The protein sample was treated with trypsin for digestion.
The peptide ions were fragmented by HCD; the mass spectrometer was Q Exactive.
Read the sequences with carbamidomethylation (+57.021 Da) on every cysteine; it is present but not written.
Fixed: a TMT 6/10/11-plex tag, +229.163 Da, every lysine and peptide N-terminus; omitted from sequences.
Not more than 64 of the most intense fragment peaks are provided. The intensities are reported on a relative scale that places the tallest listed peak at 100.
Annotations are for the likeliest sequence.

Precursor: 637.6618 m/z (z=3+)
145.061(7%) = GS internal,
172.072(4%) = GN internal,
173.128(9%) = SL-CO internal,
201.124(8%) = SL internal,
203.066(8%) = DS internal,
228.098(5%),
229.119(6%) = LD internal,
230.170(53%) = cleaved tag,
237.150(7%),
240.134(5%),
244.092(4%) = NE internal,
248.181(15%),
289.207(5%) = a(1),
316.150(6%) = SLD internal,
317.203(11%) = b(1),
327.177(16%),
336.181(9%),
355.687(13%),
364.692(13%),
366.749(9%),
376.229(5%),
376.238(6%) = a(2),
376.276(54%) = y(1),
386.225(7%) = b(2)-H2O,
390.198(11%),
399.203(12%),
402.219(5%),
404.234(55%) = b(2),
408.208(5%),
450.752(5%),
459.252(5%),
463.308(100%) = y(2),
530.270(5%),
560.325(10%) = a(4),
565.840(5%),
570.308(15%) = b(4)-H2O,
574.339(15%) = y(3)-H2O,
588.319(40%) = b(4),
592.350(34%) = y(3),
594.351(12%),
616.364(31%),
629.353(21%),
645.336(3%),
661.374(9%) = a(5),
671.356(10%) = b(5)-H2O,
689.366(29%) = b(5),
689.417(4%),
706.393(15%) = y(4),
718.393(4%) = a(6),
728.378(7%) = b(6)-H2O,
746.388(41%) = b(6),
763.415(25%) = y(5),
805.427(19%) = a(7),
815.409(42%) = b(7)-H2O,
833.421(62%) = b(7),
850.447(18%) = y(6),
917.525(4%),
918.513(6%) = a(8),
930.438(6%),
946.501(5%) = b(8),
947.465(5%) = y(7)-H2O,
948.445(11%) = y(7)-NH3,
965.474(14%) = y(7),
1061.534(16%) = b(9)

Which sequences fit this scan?
SSPSTGSLDSGNESK
Chance of being right: 99%

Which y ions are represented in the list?
y1, y2, y3, y4, y5, y6 and y7.

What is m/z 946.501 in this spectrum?
The ion b(8) gives the peak at m/z 946.501; it corresponds to the first 8 residues (SSPSTGSL), charge 1+.

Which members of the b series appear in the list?
b1, b2, b4, b5, b6, b7, b8 and b9.